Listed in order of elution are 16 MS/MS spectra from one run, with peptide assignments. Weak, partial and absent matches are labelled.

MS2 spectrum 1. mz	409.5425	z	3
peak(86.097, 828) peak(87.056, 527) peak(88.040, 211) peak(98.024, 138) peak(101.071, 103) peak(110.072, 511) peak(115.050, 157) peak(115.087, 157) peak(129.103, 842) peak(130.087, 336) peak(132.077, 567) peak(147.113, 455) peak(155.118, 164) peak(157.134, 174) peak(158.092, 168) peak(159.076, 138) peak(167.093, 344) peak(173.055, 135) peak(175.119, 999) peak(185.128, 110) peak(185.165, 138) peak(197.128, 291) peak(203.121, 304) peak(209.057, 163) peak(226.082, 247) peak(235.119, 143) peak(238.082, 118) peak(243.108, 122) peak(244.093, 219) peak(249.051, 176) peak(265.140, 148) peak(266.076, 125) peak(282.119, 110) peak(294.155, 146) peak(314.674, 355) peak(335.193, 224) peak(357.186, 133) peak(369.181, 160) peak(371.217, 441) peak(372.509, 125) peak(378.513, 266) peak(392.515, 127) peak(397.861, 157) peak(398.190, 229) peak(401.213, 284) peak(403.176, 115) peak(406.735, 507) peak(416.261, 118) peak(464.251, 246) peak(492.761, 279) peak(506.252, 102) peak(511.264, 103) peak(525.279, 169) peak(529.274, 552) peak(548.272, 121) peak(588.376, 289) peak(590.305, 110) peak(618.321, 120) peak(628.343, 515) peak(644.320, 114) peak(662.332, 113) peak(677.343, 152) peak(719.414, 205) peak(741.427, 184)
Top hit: NQGDALVH(+57.02)STK
P(correct): 0.90
Bond coverage: 8 of 10
Identified fragments:
| m/z | ion |
|---|---|
| 86.097 | imm(L/I) |
| 87.056 | a1 |
| 88.040 | imm(D) |
| 101.071 | imm(Q) |
| 110.072 | imm(H) |
| 129.103 | y1-H2O |
| 130.087 | y1-NH3 |
| 147.113 | y1 |
| 157.134 | int. AL-CO |
| 173.055 | int. GD |
| 185.128 | int. AL |
| 226.082 | b2-NH3 |
| 243.108 | b2 |
| 244.093 | int. GDA |
| 265.140 | y4(2+) |
| 282.119 | b3-H2O |
| 294.155 | int. VH(+57.02) |
| 314.674 | y5(2+) |
| 335.193 | y3 |
| 371.217 | y6(2+) |
| 406.735 | y7(2+) |
| 464.251 | y8(2+) |
| 492.761 | y9(2+) |
| 511.264 | y4-H2O |
| 529.274 | y4 |
| 548.272 | y10-NH3(2+) |
| 628.343 | y5 |
| 741.427 | y6 |

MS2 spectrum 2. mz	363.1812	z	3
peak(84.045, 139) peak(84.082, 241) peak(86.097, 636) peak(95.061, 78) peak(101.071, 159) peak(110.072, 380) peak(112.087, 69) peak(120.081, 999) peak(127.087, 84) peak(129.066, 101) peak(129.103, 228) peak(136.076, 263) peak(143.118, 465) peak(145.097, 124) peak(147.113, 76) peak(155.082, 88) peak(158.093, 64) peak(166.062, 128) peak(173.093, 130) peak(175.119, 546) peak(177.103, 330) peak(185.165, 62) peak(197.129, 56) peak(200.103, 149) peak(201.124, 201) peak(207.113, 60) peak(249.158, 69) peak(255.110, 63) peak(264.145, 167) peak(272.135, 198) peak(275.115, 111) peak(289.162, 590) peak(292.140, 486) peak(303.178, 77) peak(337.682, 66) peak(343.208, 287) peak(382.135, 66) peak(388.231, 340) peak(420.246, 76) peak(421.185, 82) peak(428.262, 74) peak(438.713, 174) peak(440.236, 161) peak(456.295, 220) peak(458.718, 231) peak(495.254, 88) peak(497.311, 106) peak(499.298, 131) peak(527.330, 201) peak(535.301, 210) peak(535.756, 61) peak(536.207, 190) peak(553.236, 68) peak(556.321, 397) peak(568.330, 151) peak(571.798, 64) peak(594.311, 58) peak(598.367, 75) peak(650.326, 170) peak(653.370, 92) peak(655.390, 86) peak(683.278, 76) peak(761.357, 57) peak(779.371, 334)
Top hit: (+43.01)-KHEDFVNR
P(correct): 0.70
Alternatives: K(+43.01)HEDFVNR (prob. 0.15)
The fragments leave the site open.
Identified fragments for the leading candidate:
| m/z | ion |
|---|---|
| 84.045 | imm(E-H2O) |
| 84.082 | imm(K-NH3) |
| 110.072 | imm(H) |
| 112.087 | imm(R-NH3) |
| 120.081 | imm(F) |
| 158.093 | y1-NH3 |
| 175.119 | y1 |
| 272.135 | y2-NH3 |
| 289.162 | y2 |
| 292.140 | b2-NH3 |
| 382.135 | int. HED |
| 388.231 | y3 |
| 421.185 | b3-NH3 |
| 458.718 | y7(2+) |
| 535.301 | y4 |
| 536.207 | b4-NH3 |
| 553.236 | b4 |
| 650.326 | y5 |
| 683.278 | b5-NH3 |
| 761.357 | y6-H2O |
| 779.371 | y6 |

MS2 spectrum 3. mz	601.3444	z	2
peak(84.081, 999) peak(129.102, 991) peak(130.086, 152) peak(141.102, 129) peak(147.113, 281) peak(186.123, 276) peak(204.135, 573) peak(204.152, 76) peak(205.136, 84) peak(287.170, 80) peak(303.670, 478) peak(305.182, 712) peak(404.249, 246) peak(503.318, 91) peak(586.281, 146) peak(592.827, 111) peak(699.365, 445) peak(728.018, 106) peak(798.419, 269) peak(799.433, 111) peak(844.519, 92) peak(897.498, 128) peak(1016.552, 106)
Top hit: (+57.02)-KGDEVIVVTGK
P(correct): 0.35
Alternatives: KGD(+57.02)EVIVVTGK (prob. 0.20); K(+57.02)GDEVIVVTGK (prob. 0.10); KGDE(+57.02)VIVVTGK (prob. 0.05)
The fragments leave the site open.
Identified fragments for the leading candidate:
| m/z | ion |
|---|---|
| 84.081 | imm(K-NH3) |
| 129.102 | y1-H2O |
| 130.086 | y1-NH3 |
| 147.113 | y1 |
| 186.123 | b1 |
| 204.135 | y2 |
| 205.136 | y2 isotope |
| 287.170 | y3-H2O |
| 305.182 | y3 |
| 404.249 | y4 |
| 503.318 | y5 |
| 586.281 | b5 |
| 592.827 | p-NH3(2+) |
| 699.365 | b6 |
| 844.519 | y8 |
| 897.498 | b8 |
| 1016.552 | y10 |

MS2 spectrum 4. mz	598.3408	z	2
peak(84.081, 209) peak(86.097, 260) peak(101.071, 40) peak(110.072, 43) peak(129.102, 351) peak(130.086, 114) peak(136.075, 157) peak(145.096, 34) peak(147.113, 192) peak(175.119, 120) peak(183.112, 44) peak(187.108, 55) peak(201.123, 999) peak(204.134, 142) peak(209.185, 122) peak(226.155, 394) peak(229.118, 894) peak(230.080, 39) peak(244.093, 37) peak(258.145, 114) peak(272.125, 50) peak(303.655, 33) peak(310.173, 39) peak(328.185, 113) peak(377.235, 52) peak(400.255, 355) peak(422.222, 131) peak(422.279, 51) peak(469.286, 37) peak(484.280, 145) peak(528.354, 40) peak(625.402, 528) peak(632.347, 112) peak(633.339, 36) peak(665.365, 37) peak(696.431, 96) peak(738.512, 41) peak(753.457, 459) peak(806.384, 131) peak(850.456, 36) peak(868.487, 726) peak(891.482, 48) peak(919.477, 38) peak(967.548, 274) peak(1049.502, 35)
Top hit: unassigned

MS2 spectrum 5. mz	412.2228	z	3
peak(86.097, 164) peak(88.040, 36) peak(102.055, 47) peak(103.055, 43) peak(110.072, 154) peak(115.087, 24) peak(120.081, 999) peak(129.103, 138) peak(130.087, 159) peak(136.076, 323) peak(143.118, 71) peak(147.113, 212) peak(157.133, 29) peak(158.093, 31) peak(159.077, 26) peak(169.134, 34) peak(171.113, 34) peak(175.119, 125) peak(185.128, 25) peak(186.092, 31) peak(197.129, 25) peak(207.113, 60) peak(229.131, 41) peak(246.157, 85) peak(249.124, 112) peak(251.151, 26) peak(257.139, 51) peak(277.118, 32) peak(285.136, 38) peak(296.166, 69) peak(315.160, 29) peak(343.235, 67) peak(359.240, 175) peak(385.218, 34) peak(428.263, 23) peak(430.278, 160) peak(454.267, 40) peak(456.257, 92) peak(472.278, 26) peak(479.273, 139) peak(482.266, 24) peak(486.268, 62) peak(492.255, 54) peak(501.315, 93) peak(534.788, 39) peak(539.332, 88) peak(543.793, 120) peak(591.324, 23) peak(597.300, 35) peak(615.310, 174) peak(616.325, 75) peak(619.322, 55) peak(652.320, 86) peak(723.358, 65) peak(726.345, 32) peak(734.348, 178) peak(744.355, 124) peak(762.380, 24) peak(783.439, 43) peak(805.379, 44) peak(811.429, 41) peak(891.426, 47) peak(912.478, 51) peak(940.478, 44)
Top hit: FETRLDEPVK at M+1
P(correct): 0.99
Bond coverage: 5 of 9
Identified fragments:
| m/z | ion |
|---|---|
| 86.097 | imm(L/I) |
| 88.040 | imm(D) |
| 102.055 | imm(E) |
| 120.081 | imm(F) |
| 129.103 | y1-H2O |
| 130.087 | y1-NH3 |
| 147.113 | y1 |
| 169.134 | int. PV-CO |
| 197.129 | int. PV |
| 249.124 | a2 |
| 277.118 | b2 |
| 343.235 | y3 |
| 385.218 | int. RLD |
| 454.267 | y4-H2O |
| 472.278 | y4 |
| 479.273 | y8(2+) |
| 486.268 | int. TRLD |
| 534.788 | y9-H2O(2+) |
| 543.793 | y9(2+) |
| 762.380 | b6 |
| 891.426 | b7 |

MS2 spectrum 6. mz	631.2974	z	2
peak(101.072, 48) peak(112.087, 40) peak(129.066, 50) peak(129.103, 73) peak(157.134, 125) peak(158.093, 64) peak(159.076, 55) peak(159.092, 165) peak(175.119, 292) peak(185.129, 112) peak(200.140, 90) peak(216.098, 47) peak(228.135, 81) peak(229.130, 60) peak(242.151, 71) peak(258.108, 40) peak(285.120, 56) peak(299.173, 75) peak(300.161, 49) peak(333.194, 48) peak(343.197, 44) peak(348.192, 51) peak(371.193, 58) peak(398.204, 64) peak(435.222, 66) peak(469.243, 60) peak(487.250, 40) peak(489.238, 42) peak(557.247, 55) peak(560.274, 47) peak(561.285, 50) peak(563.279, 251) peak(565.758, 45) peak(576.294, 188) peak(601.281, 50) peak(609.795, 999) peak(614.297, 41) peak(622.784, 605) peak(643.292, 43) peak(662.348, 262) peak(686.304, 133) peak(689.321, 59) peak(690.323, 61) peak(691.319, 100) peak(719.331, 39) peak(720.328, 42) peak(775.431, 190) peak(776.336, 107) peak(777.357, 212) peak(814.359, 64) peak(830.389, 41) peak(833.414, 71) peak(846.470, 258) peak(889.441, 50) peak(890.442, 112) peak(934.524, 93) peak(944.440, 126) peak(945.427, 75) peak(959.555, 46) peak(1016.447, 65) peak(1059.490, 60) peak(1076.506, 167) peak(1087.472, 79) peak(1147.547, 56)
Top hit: (+43.01)-AWNRDQMAAR
P(correct): 0.80
Identified fragments:
| m/z | ion |
|---|---|
| 101.072 | imm(Q) |
| 112.087 | imm(R-NH3) |
| 158.093 | y1-NH3 |
| 159.092 | imm(W) |
| 175.119 | y1 |
| 229.130 | y2-NH3 |
| 565.758 | y9-NH3(2+) |
| 576.294 | y5 |
| 622.784 | p-NH3(2+) |
| 686.304 | b5 |
| 691.319 | y6 |
| 814.359 | b6 |
| 830.389 | y7-NH3 |
| 944.440 | y8-NH3 |
| 1016.447 | b8 |
| 1087.472 | b9 |
| 1147.547 | y9 |

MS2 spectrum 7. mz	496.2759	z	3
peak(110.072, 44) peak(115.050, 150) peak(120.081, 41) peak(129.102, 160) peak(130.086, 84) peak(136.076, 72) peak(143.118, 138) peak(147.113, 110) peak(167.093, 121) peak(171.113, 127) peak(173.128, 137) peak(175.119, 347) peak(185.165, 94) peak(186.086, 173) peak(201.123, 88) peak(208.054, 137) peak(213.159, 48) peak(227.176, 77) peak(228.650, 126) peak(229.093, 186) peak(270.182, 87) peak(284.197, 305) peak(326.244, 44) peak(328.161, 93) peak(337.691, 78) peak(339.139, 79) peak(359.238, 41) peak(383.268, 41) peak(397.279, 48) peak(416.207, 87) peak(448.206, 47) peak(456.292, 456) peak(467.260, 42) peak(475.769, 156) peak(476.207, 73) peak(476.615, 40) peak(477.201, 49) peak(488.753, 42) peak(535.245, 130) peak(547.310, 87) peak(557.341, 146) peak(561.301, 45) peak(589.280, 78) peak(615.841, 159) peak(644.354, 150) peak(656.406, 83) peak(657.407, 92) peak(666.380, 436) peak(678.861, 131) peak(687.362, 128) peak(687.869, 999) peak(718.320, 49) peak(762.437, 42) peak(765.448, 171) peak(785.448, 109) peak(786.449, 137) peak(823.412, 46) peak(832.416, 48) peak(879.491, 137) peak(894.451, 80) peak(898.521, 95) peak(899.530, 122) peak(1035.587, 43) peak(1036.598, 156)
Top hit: ISGH(+57.02)HLEVTPAIR
P(correct): 0.60
Alternatives: ISGHH(+57.02)LEVTPAIR (prob. 0.10)
The fragments leave the site open.
Identified fragments for the leading candidate:
| m/z | ion |
|---|---|
| 110.072 | imm(H) |
| 173.128 | a2 |
| 175.119 | y1 |
| 201.123 | b2 |
| 228.650 | y4(2+) |
| 339.139 | int. SGH(+57.02) |
| 359.238 | y3 |
| 416.207 | b7(2+) |
| 456.292 | y4 |
| 557.341 | y5 |
| 589.280 | b5 |
| 656.406 | y6 |
| 678.861 | y12-NH3(2+) |
| 687.362 | y12(2+) |
| 785.448 | y7 |
| 898.521 | y8 |
| 1035.587 | y9 |

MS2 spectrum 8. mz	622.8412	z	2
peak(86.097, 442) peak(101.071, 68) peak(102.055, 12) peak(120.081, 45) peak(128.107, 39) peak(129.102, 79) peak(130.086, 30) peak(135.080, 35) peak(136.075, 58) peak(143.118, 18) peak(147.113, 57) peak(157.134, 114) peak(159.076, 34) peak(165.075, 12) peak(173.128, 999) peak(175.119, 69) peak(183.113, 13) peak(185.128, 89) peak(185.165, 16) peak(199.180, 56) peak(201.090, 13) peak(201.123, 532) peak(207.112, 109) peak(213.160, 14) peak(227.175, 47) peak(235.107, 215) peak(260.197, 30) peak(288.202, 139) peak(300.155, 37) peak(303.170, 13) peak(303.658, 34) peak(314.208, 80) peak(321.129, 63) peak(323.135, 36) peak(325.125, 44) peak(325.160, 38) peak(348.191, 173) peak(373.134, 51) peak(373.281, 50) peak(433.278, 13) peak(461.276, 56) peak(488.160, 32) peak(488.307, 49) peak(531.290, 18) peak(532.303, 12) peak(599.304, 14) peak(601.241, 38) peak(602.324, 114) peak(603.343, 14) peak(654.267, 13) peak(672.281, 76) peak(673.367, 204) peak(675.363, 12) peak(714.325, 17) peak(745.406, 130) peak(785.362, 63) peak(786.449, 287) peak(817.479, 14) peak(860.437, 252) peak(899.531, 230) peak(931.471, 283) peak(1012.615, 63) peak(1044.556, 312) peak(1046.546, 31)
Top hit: TVLADAE(+57.02)DLLK
P(correct): 0.70
Identified fragments:
| m/z | ion |
|---|---|
| 86.097 | imm(L/I) |
| 129.102 | y1-H2O |
| 130.086 | y1-NH3 |
| 147.113 | y1 |
| 157.134 | int. LA-CO |
| 173.128 | a2 |
| 183.113 | b2-H2O |
| 185.128 | int. LA |
| 185.165 | int. VL-CO |
| 199.180 | int. LL-CO |
| 201.123 | b2 |
| 213.160 | int. VL |
| 227.175 | int. LL |
| 260.197 | y2 |
| 300.155 | int. LAD |
| 314.208 | b3 |
| 373.134 | int. DAE(+57.02) |
| 373.281 | y3 |
| 488.160 | int. DAE(+57.02)D |
| 488.307 | y4 |
| 745.406 | y6 |
| 860.437 | y7 |
| 931.471 | y8 |
| 1044.556 | y9 |

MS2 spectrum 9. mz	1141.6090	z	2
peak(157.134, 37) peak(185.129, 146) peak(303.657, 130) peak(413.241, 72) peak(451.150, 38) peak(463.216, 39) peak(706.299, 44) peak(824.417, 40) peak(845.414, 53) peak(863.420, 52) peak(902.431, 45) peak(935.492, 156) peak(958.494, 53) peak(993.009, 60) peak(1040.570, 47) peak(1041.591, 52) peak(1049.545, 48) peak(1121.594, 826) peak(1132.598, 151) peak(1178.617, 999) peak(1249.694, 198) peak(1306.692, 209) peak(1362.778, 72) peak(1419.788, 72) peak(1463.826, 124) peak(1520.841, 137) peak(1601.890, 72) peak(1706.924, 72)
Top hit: ALIDYD(+57.02)ATLKPSLSSAGFVTR
P(correct): 0.25
Alternatives: ALIDYDATLK(+57.02)PSLSSAGFVTR (prob. 0.10)
The fragments leave the site open.
Identified fragments for the leading candidate:
| m/z | ion |
|---|---|
| 157.134 | a2 |
| 185.129 | b2 |
| 413.241 | b4 |
| 451.150 | int. DYD(+57.02) |
| 902.431 | b8-H2O |
| 935.492 | y17(2+) |
| 993.009 | y18(2+) |
| 1049.545 | y19(2+) |
| 1121.594 | y11 |
| 1132.598 | p-H2O(2+) |
| 1249.694 | y12 |
| 1362.778 | y13 |
| 1463.826 | y14 |
| 1706.924 | y16 |

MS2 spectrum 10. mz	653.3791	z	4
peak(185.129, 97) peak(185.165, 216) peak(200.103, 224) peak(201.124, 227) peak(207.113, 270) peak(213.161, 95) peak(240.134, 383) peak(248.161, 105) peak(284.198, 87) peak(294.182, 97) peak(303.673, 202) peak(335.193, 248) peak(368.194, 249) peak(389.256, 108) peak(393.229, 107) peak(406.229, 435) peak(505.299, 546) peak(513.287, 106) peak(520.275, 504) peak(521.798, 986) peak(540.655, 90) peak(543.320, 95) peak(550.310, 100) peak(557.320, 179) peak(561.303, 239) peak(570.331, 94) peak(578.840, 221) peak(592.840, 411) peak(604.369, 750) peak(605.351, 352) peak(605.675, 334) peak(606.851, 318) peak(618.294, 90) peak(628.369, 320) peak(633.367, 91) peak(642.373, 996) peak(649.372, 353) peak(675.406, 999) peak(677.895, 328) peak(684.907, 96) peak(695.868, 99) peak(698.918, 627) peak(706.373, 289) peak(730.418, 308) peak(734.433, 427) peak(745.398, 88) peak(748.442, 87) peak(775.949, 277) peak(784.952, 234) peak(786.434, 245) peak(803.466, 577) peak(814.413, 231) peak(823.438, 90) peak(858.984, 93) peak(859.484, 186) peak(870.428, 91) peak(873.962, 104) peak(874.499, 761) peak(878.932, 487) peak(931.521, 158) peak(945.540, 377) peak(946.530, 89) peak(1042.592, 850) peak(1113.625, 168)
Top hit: K(+14.02)FVGDKPDVIVAIATPAAQSVVAATK
P(correct): 0.45
Alternatives: KFVGD(+14.02)KPDVIVAIATPAAQSVVAATK (prob. 0.40)
The fragments leave the site open.
Identified fragments for the leading candidate:
| m/z | ion |
|---|---|
| 185.129 | int. AI |
| 185.165 | int. VI-CO |
| 200.103 | int. AQ |
| 213.161 | int. VI |
| 240.134 | int. PAA |
| 248.161 | y2 |
| 284.198 | int. IVA |
| 368.194 | int. PAAQ |
| 389.256 | b3 |
| 393.229 | y8-H2O(2+) |
| 513.287 | y11-NH3(2+) |
| 521.798 | y11(2+) |
| 557.320 | b10(2+) |
| 561.303 | b5 |
| 606.851 | b11(2+) |
| 633.367 | b12-H2O(2+) |
| 642.373 | b12(2+) |
| 675.406 | y7 |
| 698.918 | b13(2+) |
| 734.433 | b14(2+) |
| 775.949 | b15-H2O(2+) |
| 784.952 | b15(2+) |
| 786.434 | y8-NH3 |
| 803.466 | y8 |
| 874.499 | y9 |
| 945.540 | y10 |
| 1042.592 | y11 |
| 1113.625 | b10 |

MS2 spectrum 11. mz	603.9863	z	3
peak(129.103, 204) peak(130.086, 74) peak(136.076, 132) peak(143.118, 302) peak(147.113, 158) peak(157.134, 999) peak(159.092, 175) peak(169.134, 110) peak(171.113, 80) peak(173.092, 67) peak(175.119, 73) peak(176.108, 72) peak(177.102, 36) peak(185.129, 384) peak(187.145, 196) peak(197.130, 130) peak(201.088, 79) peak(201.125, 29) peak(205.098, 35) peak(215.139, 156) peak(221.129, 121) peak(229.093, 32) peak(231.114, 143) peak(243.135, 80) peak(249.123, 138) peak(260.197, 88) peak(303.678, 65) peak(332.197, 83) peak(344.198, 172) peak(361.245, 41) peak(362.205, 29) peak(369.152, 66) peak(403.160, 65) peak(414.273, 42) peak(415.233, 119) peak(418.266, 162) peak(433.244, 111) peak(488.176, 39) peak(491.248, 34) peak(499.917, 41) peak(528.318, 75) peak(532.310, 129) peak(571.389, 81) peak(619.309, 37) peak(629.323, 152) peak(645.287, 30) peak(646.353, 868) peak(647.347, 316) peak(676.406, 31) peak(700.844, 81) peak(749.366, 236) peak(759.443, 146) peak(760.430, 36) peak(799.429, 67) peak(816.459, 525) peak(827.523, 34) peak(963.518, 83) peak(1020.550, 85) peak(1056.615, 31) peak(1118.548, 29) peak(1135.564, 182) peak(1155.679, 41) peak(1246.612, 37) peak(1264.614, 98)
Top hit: AIFTLEN(+0.98)GFGINNGTLK
P(correct): 0.99
Bond coverage: 14 of 16
Identified fragments:
| m/z | ion |
|---|---|
| 129.103 | y1-H2O |
| 130.086 | y1-NH3 |
| 143.118 | int. GI-CO |
| 147.113 | y1 |
| 157.134 | a2 |
| 171.113 | int. GI |
| 177.102 | int. GF-CO |
| 185.129 | b2 |
| 187.145 | int. TL-CO |
| 197.130 | int. TL-H2O |
| 201.125 | y4-NH3(2+) |
| 205.098 | int. GF |
| 215.139 | int. TL |
| 221.129 | int. FT-CO |
| 229.093 | int. NN |
| 231.114 | int. FT-H2O |
| 243.135 | int. LE |
| 249.123 | int. FT |
| 260.197 | y2 |
| 332.197 | b3 |
| 344.198 | int. IFT-H2O |
| 361.245 | y3 |
| 362.205 | int. IFT |
| 415.233 | b4-H2O |
| 418.266 | y4 |
| 433.244 | b4 |
| 491.248 | int. FTLE |
| 528.318 | b5-H2O |
| 532.310 | y5 |
| 629.323 | y6-NH3 |
| 646.353 | y6 |
| 759.443 | y7 |
| 799.429 | y8-NH3 |
| 816.459 | y8 |
| 963.518 | y9 |
| 1020.550 | y10 |
| 1118.548 | y11-NH3 |
| 1246.612 | y12-H2O |
| 1264.614 | y12 |

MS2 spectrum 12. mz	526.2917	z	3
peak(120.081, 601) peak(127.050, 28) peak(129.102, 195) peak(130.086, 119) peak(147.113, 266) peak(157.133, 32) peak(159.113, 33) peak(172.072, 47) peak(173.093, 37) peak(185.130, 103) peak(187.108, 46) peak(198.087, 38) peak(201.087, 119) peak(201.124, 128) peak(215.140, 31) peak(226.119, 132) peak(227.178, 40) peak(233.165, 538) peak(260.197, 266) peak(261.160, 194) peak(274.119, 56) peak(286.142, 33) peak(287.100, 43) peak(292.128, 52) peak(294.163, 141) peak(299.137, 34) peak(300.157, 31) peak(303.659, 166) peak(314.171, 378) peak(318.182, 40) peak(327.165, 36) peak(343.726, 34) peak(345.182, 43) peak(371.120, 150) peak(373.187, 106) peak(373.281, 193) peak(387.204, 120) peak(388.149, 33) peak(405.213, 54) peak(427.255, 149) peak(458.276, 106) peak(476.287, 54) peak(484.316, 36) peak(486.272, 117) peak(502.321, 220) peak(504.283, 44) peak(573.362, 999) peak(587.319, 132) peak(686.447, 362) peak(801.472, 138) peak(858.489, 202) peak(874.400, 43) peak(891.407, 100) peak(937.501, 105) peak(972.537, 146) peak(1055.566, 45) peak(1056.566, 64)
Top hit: no confident match

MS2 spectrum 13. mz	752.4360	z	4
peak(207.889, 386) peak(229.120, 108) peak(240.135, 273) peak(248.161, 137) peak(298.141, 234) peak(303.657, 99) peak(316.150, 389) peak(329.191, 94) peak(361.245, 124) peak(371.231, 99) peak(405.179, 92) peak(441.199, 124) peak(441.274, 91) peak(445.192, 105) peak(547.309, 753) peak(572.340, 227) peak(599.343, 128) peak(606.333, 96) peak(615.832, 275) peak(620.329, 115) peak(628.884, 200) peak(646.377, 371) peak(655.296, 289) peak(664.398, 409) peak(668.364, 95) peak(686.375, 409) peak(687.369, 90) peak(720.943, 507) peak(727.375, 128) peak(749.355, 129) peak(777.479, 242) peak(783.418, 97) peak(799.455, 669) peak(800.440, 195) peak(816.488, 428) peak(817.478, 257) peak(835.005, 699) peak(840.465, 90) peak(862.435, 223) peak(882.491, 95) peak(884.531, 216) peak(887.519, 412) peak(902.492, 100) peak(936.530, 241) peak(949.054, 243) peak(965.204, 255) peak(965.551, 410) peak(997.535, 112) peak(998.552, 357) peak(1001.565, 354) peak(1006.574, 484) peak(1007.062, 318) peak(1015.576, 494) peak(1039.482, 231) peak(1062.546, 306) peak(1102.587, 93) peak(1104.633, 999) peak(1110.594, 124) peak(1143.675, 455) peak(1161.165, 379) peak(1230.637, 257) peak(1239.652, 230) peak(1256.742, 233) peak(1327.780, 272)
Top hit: LGDLEKLP(+15.99)VDEIDLLALKQAGLVGELTK
P(correct): 0.60
Identified fragments:
| m/z | ion |
|---|---|
| 229.120 | int. DL |
| 248.161 | y2 |
| 361.245 | y3 |
| 371.231 | y7-H2O(2+) |
| 547.309 | y5 |
| 572.340 | y11(2+) |
| 628.884 | y12(2+) |
| 646.377 | y6 |
| 664.398 | y13(2+) |
| 720.943 | y14(2+) |
| 727.375 | b13(2+) |
| 777.479 | y15(2+) |
| 799.455 | y8-NH3 |
| 816.488 | y8 |
| 835.005 | y16(2+) |
| 840.465 | b15(2+) |
| 882.491 | b8 |
| 887.519 | y9 |
| 965.204 | y27(3+) |
| 998.552 | y10-NH3 |
| 1015.576 | y10 |
| 1143.675 | y11 |
| 1256.742 | y12 |
| 1327.780 | y13 |

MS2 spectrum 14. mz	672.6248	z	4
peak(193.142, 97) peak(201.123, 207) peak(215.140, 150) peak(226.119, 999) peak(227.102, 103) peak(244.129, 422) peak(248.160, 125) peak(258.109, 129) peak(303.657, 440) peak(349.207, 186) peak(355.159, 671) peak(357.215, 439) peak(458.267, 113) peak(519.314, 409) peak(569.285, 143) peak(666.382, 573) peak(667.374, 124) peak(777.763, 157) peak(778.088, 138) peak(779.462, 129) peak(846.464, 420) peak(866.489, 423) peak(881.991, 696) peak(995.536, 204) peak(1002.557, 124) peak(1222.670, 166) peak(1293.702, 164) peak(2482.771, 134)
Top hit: (+43.01)-SLLTPEQIAAAQKANLESLFGLTTK
P(correct): 0.85
Bond coverage: 15 of 24
Identified fragments:
| m/z | ion |
|---|---|
| 201.123 | int. SL |
| 215.140 | int. LT |
| 226.119 | b2-H2O |
| 227.102 | int. PE |
| 244.129 | b2 |
| 248.160 | y2 |
| 258.109 | int. EQ |
| 349.207 | y3 |
| 355.159 | int. PEQ |
| 357.215 | b3 |
| 458.267 | b4 |
| 519.314 | y5 |
| 666.382 | y6 |
| 777.763 | y22(3+) |
| 779.462 | y7 |
| 846.464 | y16(2+) |
| 866.489 | y8 |
| 881.991 | y17(2+) |
| 995.536 | y9 |
| 1002.557 | y19(2+) |
| 1222.670 | y11 |
| 1293.702 | y12 |

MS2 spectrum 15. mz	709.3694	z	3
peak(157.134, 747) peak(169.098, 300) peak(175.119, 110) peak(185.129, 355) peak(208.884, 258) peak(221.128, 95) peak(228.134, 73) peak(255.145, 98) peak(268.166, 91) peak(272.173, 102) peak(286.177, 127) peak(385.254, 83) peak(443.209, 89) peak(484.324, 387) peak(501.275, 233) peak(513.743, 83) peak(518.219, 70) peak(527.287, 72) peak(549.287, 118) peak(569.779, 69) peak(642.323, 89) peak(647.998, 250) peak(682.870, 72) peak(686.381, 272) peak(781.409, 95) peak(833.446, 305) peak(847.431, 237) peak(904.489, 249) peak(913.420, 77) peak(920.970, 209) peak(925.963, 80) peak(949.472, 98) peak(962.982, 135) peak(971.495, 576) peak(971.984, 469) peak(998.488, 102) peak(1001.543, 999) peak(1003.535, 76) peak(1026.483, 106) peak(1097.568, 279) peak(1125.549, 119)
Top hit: ALTFDDVLLVPAFSDVLPR and a potassium ion in place of a proton (+37.956 Da), position not fixed by the fragments
P(correct): 0.90
Identified fragments:
| m/z | ion |
|---|---|
| 157.134 | a2 |
| 169.098 | int. PA |
| 175.119 | y1 |
| 185.129 | b2 |
| 255.145 | y2-NH3 |
| 268.166 | b3-H2O |
| 272.173 | y2 |
| 286.177 | b3 |
| 385.254 | y3 |
| 484.324 | y4 |
| 501.275 | y9(2+) |
| 647.998 | y17(3+) |
| 686.381 | y6 |
| 833.446 | y7 |
| 847.431 | y15(2+) |
| 904.489 | y8 |
| 913.420 | b8 |
| 920.970 | y16(2+) |
| 962.982 | y17-NH3(2+) |
| 971.495 | y17(2+) |
| 1001.543 | y9 |
| 1026.483 | b9 |
| 1097.568 | a10 |
| 1125.549 | b10 |

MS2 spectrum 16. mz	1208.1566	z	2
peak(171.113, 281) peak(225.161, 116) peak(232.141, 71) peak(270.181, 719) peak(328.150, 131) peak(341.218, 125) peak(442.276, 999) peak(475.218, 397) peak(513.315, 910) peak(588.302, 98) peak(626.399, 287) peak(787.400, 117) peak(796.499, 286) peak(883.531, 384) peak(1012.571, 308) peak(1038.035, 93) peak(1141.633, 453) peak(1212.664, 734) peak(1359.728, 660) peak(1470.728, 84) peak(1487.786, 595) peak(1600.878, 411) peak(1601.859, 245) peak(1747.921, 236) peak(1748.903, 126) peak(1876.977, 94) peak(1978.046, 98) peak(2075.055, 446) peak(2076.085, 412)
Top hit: GLVAPVEFIQFAEESGLIAPLGR at M+2
P(correct): 0.99
Bond coverage: 17 of 22
Identified fragments:
| m/z | ion |
|---|---|
| 171.113 | b2 |
| 232.141 | y2 |
| 270.181 | b3 |
| 341.218 | b4 |
| 442.276 | y4 |
| 513.315 | y5 |
| 626.399 | y6 |
| 796.499 | y8 |
| 883.531 | y9 |
| 1012.571 | y10 |
| 1141.633 | y11 |
| 1212.664 | y12 |
| 1359.728 | y13 |
| 1487.786 | y14 |
| 1600.878 | y15 |
| 1747.921 | y16 |
| 1876.977 | y17 |

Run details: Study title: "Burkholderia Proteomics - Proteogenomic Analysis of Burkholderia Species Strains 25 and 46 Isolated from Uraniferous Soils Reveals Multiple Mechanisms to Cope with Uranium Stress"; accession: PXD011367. The sample was prepared from Burkholderia sp. H5.7(2011). Sample conditions: strain: SRS-46; genome: SAMN08567954; material: cells; treatment: untreated (no uranium); dose: 0 µM uranium; time: 1 day; medium: 4 M medium with 0.04% yeast extract. Protein digestion was performed with trypsin. What were the spectra measured on? Q Exactive.